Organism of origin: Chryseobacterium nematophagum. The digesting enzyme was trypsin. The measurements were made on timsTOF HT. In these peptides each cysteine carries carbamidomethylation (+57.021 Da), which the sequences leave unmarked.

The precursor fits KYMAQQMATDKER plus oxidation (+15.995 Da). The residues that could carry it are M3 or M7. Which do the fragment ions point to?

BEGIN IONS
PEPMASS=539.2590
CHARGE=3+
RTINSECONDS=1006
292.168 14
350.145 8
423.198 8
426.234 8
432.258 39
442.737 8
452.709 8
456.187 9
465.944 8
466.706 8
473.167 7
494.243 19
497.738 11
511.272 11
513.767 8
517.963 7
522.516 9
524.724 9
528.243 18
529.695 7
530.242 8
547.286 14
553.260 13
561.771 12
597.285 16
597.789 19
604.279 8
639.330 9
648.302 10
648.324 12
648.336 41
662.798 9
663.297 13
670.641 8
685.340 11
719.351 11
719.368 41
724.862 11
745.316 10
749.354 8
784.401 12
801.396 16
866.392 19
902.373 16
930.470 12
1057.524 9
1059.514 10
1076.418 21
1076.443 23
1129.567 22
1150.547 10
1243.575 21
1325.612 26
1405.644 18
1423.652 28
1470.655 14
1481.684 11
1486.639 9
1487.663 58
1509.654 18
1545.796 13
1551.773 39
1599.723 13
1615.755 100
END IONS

Compatible with b4 at 494.243, y10 2+ at 597.285 and y7 at 866.392: M7. Not compatible: M3. The modification resides on M7; written in full, KYMAQQM[Oxidation]ATDKER.

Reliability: secure
Assigned peaks: 1615.755 -> parent; 1487.663 -> y12; 719.368 -> y6; 648.336 -> y5; 432.258 -> y3; 1423.652 -> b12-H2O; 1129.567 -> y10-CH4SO; 597.789 -> y10 2+ M+1; 866.392 -> y7; 494.243 -> b4; 597.285 -> y10 2+; 547.286 -> y4; 292.168 -> b2; 1470.655 -> y12-NH3; 663.297 -> y11 2+ M+1; 553.260 -> y9-NH3 2+; 561.771 -> y9 2+; 930.470 -> y8-CH4SO; 497.738 -> y8 2+; 648.302 -> b11-NH3 2+; 662.798 -> y11 2+; 604.279 -> b5-H2O; 423.198 -> b3